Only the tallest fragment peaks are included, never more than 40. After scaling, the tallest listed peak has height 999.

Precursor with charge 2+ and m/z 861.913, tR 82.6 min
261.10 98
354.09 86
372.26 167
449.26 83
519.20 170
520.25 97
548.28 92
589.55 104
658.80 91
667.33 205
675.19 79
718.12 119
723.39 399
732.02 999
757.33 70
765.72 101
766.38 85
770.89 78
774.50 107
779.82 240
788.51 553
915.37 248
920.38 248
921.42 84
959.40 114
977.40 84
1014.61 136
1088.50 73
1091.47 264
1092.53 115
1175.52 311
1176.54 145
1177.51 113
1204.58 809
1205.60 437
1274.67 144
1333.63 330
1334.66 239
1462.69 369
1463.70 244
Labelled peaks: 261.10 -> y2; 519.20 -> y4; 1088.50 -> y9; 1175.52 -> y10; 1274.67 -> y11; 449.26 -> b4; 548.28 -> b5; 920.38 -> b8; 977.40 -> b9; 1091.47 -> b10; 1204.58 -> b11; 1333.63 -> b12; 667.33 -> b12++; 1462.69 -> b13; 732.02 -> b13++; 788.51 -> b14++; 959.40 -> y8 or b9-H2O; 921.42 -> b8 13C; 1092.53 -> b10 13C; 1176.54 -> y10 13C; 1205.60 -> b11 13C; 1334.66 -> b12 13C; 1463.70 -> b13 13C
Peptide candidates: {"DGIYVSERGNIEELE": 0.99}
PTMs: none
Molecular formula: C73H115N19O29
Calculated mass: 1721.8108 Da
Explained intensity: 73%
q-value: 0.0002

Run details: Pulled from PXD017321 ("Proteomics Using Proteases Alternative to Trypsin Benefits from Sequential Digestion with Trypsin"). The sample analysed here came from Schizosaccharomyces pombe OY26. Sample details: strain: oy26; material: whole cell lysate; extract: in-gel digest with AspN. Cleaved with Asp-N. The instrument was LTQ Orbitrap Elite, and the fragmentation method was CID. Expect fragment mass errors of up to 0.5 m/z.